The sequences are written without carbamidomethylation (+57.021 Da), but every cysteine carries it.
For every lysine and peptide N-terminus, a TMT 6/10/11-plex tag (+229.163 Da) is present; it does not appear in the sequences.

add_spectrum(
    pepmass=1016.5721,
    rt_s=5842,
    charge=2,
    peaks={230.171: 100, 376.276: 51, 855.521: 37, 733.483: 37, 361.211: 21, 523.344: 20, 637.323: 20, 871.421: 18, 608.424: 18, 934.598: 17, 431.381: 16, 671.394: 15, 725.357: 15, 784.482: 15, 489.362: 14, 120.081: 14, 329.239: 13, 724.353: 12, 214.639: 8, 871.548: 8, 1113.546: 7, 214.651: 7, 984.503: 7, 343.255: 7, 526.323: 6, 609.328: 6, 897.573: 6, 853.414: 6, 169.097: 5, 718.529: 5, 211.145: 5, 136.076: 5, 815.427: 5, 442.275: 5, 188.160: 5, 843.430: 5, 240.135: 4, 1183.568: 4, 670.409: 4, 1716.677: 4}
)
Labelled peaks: 120.08 -> imm F, 230.17 -> intact tag, 361.21 -> b(1)+, 376.28 -> y(1)+, 523.34 -> y(2)+, 609.33 -> a(3)+, 637.32 -> b(3)+, 724.35 -> b(4)+, 733.48 -> y(4)+, 843.43 -> a(5)+, 853.41 -> b(5)-H2O+, 871.42 -> b(5)+, 984.50 -> b(6)+, 1113.55 -> b(7)+
Potential peptides:
- MFESFIESVPLFK (prob. 99%)
Modifications: only the fixed ones
Formula: C92[13C]8H152N16[15N]2O24S
Calculated mass: 2031.1157 Da
Precursor error: +6.9 ppm
Intensity explained: 56%
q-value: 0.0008
Protein match: cAMP-dependent protein kinase type II-alpha regulatory subunit (Prkar2a, P12367)
Residues: 248-260
Organism: Mus musculus
Precursor neutral mass: 2031.130 Da
Order not fixed by the main ion series: F2-E3, S8-V9, P10-L11

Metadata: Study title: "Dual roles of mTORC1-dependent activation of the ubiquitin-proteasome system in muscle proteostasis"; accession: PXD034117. Organism of origin: Mus musculus. The protein sample was treated with trypsin for digestion. Tandem mass spectra were obtained on Q Exactive HF.